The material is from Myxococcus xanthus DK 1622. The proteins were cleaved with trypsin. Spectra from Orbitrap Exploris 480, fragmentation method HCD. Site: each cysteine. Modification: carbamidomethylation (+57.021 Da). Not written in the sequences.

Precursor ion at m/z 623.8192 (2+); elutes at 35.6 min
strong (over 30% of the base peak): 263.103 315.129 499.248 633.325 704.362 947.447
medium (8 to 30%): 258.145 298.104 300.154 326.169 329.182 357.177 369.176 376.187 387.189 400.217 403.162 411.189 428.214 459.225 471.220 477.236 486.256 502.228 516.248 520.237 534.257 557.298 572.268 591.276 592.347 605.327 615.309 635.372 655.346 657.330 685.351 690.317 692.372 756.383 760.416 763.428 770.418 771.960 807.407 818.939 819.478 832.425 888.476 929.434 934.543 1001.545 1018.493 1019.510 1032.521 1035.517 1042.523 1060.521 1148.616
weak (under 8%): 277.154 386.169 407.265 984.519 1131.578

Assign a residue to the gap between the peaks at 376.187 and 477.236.
The gap amounts to 101.049; the matching residue is threonine (T) at residue mass 101.048.

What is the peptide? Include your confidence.
FDITGVAQDLAP [0.99]

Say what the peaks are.
int. TGV: 258.145
b2+: 263.103
int. DLA: 300.154
int. AQD: 315.129
int. TGVA: 329.182
int. QDL: 357.177
b3+: 376.187
int. DITG: 387.189
int. AQDL: 428.214
b4-H2O+: 459.225
b4+: 477.236
b5-H2O+: 516.248
b5+: 534.257
a6+: 605.327
prec-NH3++: 615.309
b6+: 633.325
b7+: 704.362
b8+: 832.425
b9-H2O+: 929.434
b9+: 947.447
b10-H2O+: 1042.523
b10+: 1060.521
b11+: 1131.578